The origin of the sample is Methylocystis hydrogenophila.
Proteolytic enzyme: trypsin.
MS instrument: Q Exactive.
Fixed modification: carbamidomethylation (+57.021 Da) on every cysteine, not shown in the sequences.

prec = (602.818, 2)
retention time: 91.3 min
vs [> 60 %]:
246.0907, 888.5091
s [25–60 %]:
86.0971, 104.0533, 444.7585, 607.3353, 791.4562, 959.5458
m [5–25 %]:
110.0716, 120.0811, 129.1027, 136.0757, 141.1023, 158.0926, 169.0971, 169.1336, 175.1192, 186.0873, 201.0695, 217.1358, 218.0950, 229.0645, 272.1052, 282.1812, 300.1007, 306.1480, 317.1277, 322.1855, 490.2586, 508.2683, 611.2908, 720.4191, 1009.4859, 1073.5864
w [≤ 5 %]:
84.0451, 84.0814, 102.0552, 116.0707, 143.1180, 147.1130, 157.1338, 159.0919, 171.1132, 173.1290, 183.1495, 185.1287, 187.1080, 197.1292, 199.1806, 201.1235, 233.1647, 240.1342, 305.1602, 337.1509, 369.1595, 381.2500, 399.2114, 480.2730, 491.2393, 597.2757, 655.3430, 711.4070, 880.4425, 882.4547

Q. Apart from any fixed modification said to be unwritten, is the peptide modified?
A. No modification to report.

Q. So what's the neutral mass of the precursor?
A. 1203.621 Da = 2 × (m/z − 1.00728).

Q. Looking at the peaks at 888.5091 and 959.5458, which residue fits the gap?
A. Observed 71.0367, residue mass 71.0371, matched to alanine (A).

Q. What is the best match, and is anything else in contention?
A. MNAPAIVWFR 99%

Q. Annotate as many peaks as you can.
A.
- 86.0971: imm(L/I)
- 104.0533: imm(M)
- 120.0811: imm(F)
- 141.1023: internal-AP-CO
- 157.1338: internal-AI-CO
- 158.0926: y1-NH3
- 159.0919: imm(W)
- 169.0971: internal-AP
- 175.1192: y1
- 185.1287: internal-AI
- 186.0873: internal-NA
- 218.0950: a2
- 229.0645: b2-NH3
- 240.1342: internal-APA
- 246.0907: b2
- 282.1812: internal-PAI
- 300.1007: b3-NH3
- 305.1602: y2-NH3
- 317.1277: b3
- 322.1855: y2
- 381.2500: internal-PAIV
- 444.7585: y7^2
- 480.2730: y8^2
- 490.2586: y3-H2O
- 491.2393: y3-NH3
- 508.2683: y3
- 607.3353: y4
- 720.4191: y5
- 791.4562: y6
- 888.5091: y7
- 959.5458: y8
- 1073.5864: y9